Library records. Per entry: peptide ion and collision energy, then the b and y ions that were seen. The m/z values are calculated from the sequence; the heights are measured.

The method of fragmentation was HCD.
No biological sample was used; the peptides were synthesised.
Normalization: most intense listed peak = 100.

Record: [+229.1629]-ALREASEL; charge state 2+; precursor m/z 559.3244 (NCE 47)
[
132.102 = 41.7 (y1)
261.145 = 3.3 (y2)
301.207 = 100.0 (b1)
350.221 = 25.0 (b4++)
385.740 = 10.0 (b5++)
414.291 = 88.3 (b2)
429.256 = 16.7 (b6++)
493.777 = 15.0 (b7++)
570.393 = 3.3 (b3)
699.435 = 3.3 (b4)
704.357 = 13.3 (y6)
817.441 = 15.0 (y7)
857.504 = 3.3 (b6)
]

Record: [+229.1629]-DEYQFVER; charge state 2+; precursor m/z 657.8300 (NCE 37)
[
175.119 = 82.0 (y1)
304.162 = 8.0 (y2)
345.197 = 32.0 (b1)
403.230 = 6.0 (y3)
474.240 = 51.0 (b2)
550.298 = 10.0 (y4)
637.303 = 52.0 (b3)
678.357 = 8.0 (y5)
765.362 = 100.0 (b4)
841.420 = 24.0 (y6)
912.430 = 50.0 (b5)
970.463 = 45.0 (y7)
1011.498 = 13.0 (b6)
1140.541 = 14.0 (b7)
]

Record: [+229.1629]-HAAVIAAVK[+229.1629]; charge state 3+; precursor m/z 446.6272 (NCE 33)
[
219.637 = 6.0 (b2++)
238.176 = 4.0 (y2++)
255.155 = 31.0 (b3++)
273.694 = 1.0 (y3++)
304.690 = 39.0 (b4++)
361.232 = 26.0 (b5++)
367.229 = 10.0 (b1)
376.276 = 80.0 (y1)
396.750 = 15.0 (b6++)
432.269 = 2.0 (b7++)
438.266 = 15.0 (b2)
475.344 = 60.0 (y2)
509.303 = 69.0 (b3)
546.381 = 60.0 (y3)
608.372 = 100.0 (b4)
617.418 = 57.0 (y4)
721.456 = 11.0 (b5)
730.502 = 8.0 (y5)
792.493 = 5.0 (b6)
863.530 = 2.0 (b7)
]

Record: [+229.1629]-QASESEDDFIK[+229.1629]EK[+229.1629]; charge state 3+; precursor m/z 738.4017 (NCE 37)
[
120.081 = 8.0 (imm F)
358.229 = 54.0 (b1)
376.276 = 35.0 (y1)
429.266 = 26.0 (b2)
431.792 = 15.0 (y3++)
488.334 = 11.0 (y4++)
505.318 = 29.0 (y2)
516.298 = 14.0 (b3)
561.868 = 100.0 (y5++)
619.381 = 49.0 (y6++)
645.341 = 28.0 (b4)
676.895 = 11.0 (y7++)
741.416 = 4.0 (y8++)
784.932 = 17.0 (y9++)
849.454 = 6.0 (y10++)
854.943 = 13.0 (b11++)
861.415 = 9.0 (b6)
862.576 = 23.0 (y3)
892.970 = 19.0 (y11++)
919.465 = 13.0 (b12++)
928.488 = 45.0 (y12++)
975.660 = 8.0 (y4)
976.442 = 32.0 (b7)
1091.469 = 58.0 (b8)
1122.729 = 6.0 (y5)
1237.756 = 3.0 (y6)
1238.537 = 14.0 (b9)
1351.621 = 9.0 (b10)
1568.857 = 4.0 (y9)
1784.932 = 1.0 (y11)
]

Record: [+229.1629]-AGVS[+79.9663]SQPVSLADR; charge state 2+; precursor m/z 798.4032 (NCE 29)
[
175.119 = 100.0 (y1)
290.146 = 6.0 (y2)
301.207 = 31.0 (b1)
358.229 = 20.0 (b2)
361.183 = 10.0 (y3)
457.297 = 28.0 (b3)
474.267 = 14.0 (y4)
561.299 = 17.0 (y5)
624.296 = 3.0 (b4)
660.367 = 3.0 (y6)
757.420 = 65.0 (y7)
839.386 = 18.0 (b6)
885.479 = 8.0 (y8)
972.511 = 32.0 (y9)
1035.507 = 4.0 (b8)
1122.539 = 4.0 (b9)
1139.509 = 4.0 (y10)
]

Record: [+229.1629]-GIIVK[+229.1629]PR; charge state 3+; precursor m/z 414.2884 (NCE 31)
[
175.119 = 37.0 (y1)
272.172 = 15.0 (y2)
287.192 = 5.0 (b1)
315.218 = 5.0 (y3++)
364.753 = 3.0 (y4++)
400.276 = 43.0 (b2)
421.295 = 9.0 (y5++)
477.837 = 4.0 (y6++)
485.347 = 100.0 (b5++)
513.360 = 34.0 (b3)
612.428 = 12.0 (b4)
728.498 = 7.0 (y4)
841.582 = 4.0 (y5)
]

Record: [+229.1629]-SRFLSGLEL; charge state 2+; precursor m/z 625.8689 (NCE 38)
[
132.102 = 14.0 (y1)
261.145 = 5.0 (y2)
317.202 = 2.0 (b1)
367.232 = 6.0 (b4++)
410.748 = 9.0 (b5++)
439.258 = 35.0 (b6++)
473.303 = 5.0 (b2)
495.800 = 37.0 (b7++)
560.322 = 100.0 (b8++)
620.372 = 2.0 (b3)
733.456 = 2.0 (b4)
820.488 = 2.0 (b5)
877.509 = 15.0 (b6)
934.536 = 2.0 (y8)
990.593 = 11.0 (b7)
1119.636 = 7.0 (b8)
]

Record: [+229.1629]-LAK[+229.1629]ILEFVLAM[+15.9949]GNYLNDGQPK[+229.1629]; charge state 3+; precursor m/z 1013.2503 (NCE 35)
[
343.254 = 4.0 (b1)
376.276 = 8.0 (y1)
386.278 = 4.0 (b3++)
414.291 = 2.0 (b2)
442.820 = 6.0 (b4++)
473.328 = 100.0 (y2)
499.362 = 10.0 (b5++)
563.884 = 42.0 (b6++)
601.387 = 3.0 (y3)
637.418 = 72.0 (b7++)
658.409 = 34.0 (y4)
686.952 = 85.0 (b8++)
743.494 = 59.0 (b9++)
771.549 = 6.0 (b3)
773.435 = 14.0 (y5)
779.013 = 42.0 (b10++)
852.530 = 7.0 (b11++)
881.041 = 4.0 (b12++)
884.633 = 7.0 (b4)
887.478 = 28.0 (y6)
938.063 = 10.0 (b13++)
997.717 = 7.0 (b5)
1000.562 = 19.0 (y7)
1019.594 = 6.0 (b14++)
1076.136 = 1.0 (b15++)
1126.760 = 14.0 (b6)
1163.626 = 9.0 (y8)
1273.828 = 15.0 (b7)
1277.669 = 4.0 (y9)
1334.690 = 10.0 (y10)
1372.897 = 18.0 (b8)
1481.726 = 2.0 (y11)
1485.981 = 11.0 (b9)
1552.763 = 2.0 (y12)
1557.018 = 7.0 (b10)
]

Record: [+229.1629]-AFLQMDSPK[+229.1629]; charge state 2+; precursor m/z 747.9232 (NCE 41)
[
301.207 = 100.0 (b1)
376.276 = 47.0 (y1)
448.276 = 91.0 (b2)
473.328 = 71.0 (y2)
560.361 = 54.0 (y3)
561.360 = 51.0 (b3)
675.387 = 10.0 (y4)
689.418 = 39.0 (b4)
806.428 = 11.0 (y5)
820.459 = 6.0 (b5)
934.487 = 6.0 (y6)
935.486 = 35.0 (b6)
1022.518 = 7.0 (b7)
1047.571 = 3.0 (y7)
1194.639 = 2.0 (y8)
]

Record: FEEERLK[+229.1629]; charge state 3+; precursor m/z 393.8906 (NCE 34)
[
277.118 = 4.0 (b2)
323.234 = 11.0 (y3++)
376.276 = 19.0 (y1)
387.755 = 34.0 (y4++)
452.277 = 72.0 (y5++)
489.360 = 10.0 (y2)
516.798 = 100.0 (y6++)
]

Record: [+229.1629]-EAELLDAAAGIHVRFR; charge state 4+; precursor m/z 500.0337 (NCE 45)
[
175.119 = 30.0 (y1)
322.187 = 7.0 (y2)
357.712 = 6.0 (y5++)
359.213 = 20.0 (b1)
430.250 = 32.0 (b2)
442.764 = 8.0 (y7++)
478.288 = 15.0 (y3)
513.801 = 8.0 (y9++)
549.320 = 14.0 (y10++)
559.292 = 100.0 (b3)
577.357 = 2.0 (y4)
606.833 = 9.0 (y11++)
608.339 = 1.0 (b15+++)
663.375 = 2.0 (y12++)
672.377 = 41.0 (b4)
714.416 = 4.0 (y5)
785.461 = 3.0 (b5)
884.521 = 2.0 (y7)
900.488 = 6.0 (b6)
]

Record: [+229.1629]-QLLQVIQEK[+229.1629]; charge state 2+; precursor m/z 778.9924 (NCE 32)
[
358.229 = 100.0 (b1)
376.276 = 56.0 (y1)
471.313 = 94.0 (b2)
487.298 = 4.0 (y6++)
505.318 = 42.0 (y2)
584.397 = 82.0 (b3)
633.377 = 68.0 (y3)
712.456 = 91.0 (b4)
746.461 = 85.0 (y4)
811.524 = 80.0 (b5)
845.529 = 58.0 (y5)
924.608 = 53.0 (b6)
973.588 = 68.0 (y6)
1052.667 = 28.0 (b7)
1086.672 = 65.0 (y7)
1181.709 = 25.0 (b8)
1199.756 = 62.0 (y8)
]

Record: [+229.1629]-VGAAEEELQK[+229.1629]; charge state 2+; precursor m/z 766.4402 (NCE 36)
[
329.239 = 99.0 (b1)
376.276 = 98.0 (y1)
386.260 = 43.0 (b2)
457.297 = 64.0 (b3)
504.334 = 67.0 (y2)
528.334 = 43.0 (b4)
617.418 = 59.0 (y3)
657.377 = 53.0 (b5)
746.461 = 45.0 (y4)
786.419 = 52.0 (b6)
875.504 = 35.0 (y5)
915.462 = 79.0 (b7)
1004.546 = 30.0 (y6)
1028.546 = 44.0 (b8)
1075.583 = 35.0 (y7)
1146.620 = 18.0 (y8)
1156.605 = 37.0 (b9)
1203.642 = 100.0 (y9)
]